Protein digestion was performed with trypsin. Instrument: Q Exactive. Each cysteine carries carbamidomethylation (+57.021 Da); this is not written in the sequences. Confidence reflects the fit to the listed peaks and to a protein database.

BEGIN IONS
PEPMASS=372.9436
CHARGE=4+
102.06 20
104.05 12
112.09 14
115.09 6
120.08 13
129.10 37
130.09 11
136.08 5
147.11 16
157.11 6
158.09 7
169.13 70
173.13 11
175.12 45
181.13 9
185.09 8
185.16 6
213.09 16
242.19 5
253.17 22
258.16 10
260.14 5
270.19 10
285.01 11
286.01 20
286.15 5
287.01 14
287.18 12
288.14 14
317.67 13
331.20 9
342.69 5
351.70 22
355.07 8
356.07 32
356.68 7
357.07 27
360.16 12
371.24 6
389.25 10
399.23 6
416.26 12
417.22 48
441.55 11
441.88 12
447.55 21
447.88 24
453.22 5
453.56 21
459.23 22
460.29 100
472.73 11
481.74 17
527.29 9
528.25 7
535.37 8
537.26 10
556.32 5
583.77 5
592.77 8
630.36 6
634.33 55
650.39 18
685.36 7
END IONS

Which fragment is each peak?
m/z 102.06: immonium E
m/z 104.05: immonium M
m/z 112.09: immonium R-NH3
m/z 157.11: y1-H2O
m/z 158.09: y1-NH3
m/z 175.12: y1
m/z 253.17: b2-NH3
m/z 270.19: b2
m/z 286.15: y2-H2O
m/z 287.18: y4++
m/z 342.69: y5-H2O++
m/z 351.70: y5++
m/z 371.24: a3
m/z 399.23: b3
m/z 417.22: y6++
m/z 459.23: y10+++
m/z 472.73: y7-H2O++
m/z 481.74: y7++
m/z 527.29: b4
m/z 528.25: b8-NH3++
m/z 537.26: y8-NH3++
m/z 556.32: y4-NH3
m/z 685.36: y5-NH3

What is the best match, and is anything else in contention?
LREQEMERLER (high, 99%)

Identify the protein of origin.
Pleckstrin homology-like domain family B member 1 (Phldb1, Q6PDH0), residues 603 to 613 (not unique: other genes encoding it, 1).

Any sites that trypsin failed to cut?
n = 2; after R2 and R8.

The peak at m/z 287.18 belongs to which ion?
The annotation at m/z 287.18 is y4++, which stands for the last 4 residues (RLER), charge 2+.